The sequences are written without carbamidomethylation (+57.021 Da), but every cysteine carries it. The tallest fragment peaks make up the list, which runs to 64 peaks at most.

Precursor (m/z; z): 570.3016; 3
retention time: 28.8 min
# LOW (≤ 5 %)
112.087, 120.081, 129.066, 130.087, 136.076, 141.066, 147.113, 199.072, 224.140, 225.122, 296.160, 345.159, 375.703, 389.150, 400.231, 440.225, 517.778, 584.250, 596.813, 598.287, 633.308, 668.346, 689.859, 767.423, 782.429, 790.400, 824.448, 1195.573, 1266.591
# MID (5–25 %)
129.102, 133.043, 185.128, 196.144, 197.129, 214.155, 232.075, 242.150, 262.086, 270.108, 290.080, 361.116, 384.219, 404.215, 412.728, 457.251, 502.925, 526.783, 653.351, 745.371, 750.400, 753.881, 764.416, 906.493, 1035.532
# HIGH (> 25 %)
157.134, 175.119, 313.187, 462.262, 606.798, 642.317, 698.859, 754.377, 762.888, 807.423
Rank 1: ALQLACEVGPGRGPQR, probability 0.99
Modified residues: only the fixed ones | Formula: C71H121N25O22S | Precursor mass error: -0.5 ppm | Cleavages seen: 11 of 15 | Precursor neutral mass: 1707.883 Da
Annotation:
642.317: y(12)^2
698.859: y(13)^2
157.134: a(2)
606.798: y(11)^2
762.888: y(14)^2
462.262: y(9)^2
807.423: y(8)-17
754.377: y(14)-17^2
175.119: y(1)
313.187: b(3)
412.728: y(8)^2
185.128: b(2)
526.783: y(10)^2
290.080: CE internal
457.251: y(4)
750.400: y(7)-17
242.150: LQ internal
906.493: y(9)-17
214.155: LQ-28 internal
361.116: ACE internal
133.043: imm. C(cam)
753.881: y(14)-18^2
232.075: AC internal
384.219: y(7)^2
1035.532: y(10)-17
653.351: y(6)-17
262.086: CE-28 internal
404.215: y(8)-17^2
824.448: y(8)
598.287: y(11)-17^2
375.703: y(7)-17^2
633.308: y(12)-18^2
389.150: CEV internal
517.778: y(10)-18^2
345.159: LAC internal
1195.573: y(11)-17
296.160: b(3)-17
400.231: y(3)
767.423: y(7)
689.859: y(13)-18^2
1266.591: y(12)-17
112.087: imm. R-17
440.225: y(4)-17

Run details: Conditions of this sample: run type: standard. The method of fragmentation was HCD. The sample consists of synthetic peptides.